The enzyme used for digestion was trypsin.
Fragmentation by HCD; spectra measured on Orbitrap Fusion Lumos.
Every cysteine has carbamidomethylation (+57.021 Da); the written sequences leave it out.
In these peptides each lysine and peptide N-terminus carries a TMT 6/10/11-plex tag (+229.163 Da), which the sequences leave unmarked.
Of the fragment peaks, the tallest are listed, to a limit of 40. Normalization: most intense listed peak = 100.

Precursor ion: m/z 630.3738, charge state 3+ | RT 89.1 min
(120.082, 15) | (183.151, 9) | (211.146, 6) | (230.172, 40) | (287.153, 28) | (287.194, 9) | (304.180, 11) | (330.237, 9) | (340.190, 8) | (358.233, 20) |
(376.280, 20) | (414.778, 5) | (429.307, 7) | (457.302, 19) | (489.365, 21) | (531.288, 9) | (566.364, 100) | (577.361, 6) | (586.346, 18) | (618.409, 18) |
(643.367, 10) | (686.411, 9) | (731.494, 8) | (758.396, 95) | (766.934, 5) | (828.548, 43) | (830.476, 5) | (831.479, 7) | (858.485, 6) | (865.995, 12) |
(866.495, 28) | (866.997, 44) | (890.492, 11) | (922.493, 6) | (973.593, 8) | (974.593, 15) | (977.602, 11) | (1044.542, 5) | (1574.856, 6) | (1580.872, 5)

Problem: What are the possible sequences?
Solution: GAVEGDFRPLELK - secure, 99%

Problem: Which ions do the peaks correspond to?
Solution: 120.082 (F immonium); 183.151 (internal-PL-CO); 211.146 (internal-PL); 230.172 (cleaved tag); 287.194 (b1); 304.180 (internal-FR); 330.237 (a2); 340.190 (internal-PLE); 358.233 (b2); 376.280 (y1); 414.778 (y5^2); 429.307 (a3); 457.302 (b3); 489.365 (y2); 531.288 (b8^2); 566.364 (y7^2); 586.346 (b4); 618.409 (y3); 643.367 (b5); 731.494 (y4); 758.396 (b6); 828.548 (y5); 1044.542 (b8-NH3)

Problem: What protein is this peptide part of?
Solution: ATP-dependent 6-phosphofructokinase (pfkA, B8FUE2), residues 57 to 69.

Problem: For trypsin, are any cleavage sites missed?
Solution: None were missed.

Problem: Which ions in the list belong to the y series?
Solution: y1, y2, y3, y4, y5 and y7.